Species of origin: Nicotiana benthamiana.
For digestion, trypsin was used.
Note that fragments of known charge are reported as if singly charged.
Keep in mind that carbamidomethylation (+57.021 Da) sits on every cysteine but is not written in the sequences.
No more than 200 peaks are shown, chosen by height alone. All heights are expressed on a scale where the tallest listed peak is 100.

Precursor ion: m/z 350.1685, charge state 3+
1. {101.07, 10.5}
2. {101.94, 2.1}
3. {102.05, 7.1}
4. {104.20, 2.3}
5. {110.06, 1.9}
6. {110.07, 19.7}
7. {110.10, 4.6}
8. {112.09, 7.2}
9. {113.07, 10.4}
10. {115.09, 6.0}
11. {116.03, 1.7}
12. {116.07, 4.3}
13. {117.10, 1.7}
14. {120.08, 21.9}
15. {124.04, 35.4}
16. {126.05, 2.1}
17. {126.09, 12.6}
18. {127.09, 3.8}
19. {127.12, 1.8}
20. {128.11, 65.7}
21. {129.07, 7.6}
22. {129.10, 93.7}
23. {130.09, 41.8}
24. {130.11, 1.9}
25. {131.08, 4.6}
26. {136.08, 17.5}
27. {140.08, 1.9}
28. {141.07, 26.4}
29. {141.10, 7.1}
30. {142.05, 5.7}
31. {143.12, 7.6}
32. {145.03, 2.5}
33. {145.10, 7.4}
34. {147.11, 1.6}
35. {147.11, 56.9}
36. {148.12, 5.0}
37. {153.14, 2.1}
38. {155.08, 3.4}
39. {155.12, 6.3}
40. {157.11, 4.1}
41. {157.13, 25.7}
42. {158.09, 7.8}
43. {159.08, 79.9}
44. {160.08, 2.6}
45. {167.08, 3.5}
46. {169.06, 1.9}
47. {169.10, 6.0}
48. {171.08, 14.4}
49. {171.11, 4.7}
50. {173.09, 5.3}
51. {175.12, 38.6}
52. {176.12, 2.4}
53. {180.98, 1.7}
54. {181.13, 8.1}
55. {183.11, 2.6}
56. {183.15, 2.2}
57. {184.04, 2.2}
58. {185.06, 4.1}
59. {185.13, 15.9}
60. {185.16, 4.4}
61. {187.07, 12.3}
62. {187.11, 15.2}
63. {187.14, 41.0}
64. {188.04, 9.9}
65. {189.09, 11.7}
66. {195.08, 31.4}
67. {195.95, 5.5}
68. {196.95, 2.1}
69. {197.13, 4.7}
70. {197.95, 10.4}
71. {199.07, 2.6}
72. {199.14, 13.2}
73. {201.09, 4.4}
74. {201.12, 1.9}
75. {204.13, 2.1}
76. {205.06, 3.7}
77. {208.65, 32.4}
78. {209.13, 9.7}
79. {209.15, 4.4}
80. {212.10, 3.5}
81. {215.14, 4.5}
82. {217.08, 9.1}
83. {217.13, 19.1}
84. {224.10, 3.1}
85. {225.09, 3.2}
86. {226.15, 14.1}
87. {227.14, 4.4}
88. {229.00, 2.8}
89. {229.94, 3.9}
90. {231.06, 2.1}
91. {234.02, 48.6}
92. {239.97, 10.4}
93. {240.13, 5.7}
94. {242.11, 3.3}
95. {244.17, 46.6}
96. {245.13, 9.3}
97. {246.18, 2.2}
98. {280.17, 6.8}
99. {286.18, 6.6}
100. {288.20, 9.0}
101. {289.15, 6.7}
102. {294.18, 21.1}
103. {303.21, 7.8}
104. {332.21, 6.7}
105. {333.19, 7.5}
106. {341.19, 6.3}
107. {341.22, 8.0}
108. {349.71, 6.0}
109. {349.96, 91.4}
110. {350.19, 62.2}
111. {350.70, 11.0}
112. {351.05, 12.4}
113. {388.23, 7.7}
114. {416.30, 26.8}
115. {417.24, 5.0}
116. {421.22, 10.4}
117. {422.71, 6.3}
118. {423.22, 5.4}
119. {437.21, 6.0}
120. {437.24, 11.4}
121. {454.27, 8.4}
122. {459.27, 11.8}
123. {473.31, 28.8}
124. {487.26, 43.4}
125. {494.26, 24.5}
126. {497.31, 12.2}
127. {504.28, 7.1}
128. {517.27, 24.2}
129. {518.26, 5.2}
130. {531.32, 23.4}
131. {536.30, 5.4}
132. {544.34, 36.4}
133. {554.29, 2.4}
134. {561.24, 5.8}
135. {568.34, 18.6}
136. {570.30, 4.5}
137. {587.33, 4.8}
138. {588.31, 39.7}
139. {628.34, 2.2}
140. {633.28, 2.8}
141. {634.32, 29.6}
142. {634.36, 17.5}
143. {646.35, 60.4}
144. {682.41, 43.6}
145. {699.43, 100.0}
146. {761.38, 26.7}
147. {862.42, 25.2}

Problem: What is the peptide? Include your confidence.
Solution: DATDDDLRK (confidence 99%)

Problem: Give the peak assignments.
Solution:
y1-H2O	129.10
a2	159.08
y5	646.35
y1	147.11
y1-NH3	130.09
y3++	208.65
y3	416.30
y6	761.38
y7	862.42
y4	531.32
b2	187.07
y2	303.21
Imm-R-NH3	112.09
y7-H2O++	422.71
y1 13C	148.12
y3++ 13C	209.15
a2 13C	160.08
y5-H2O	628.34
b2-H2O	169.06
y1-H2O 13C	130.11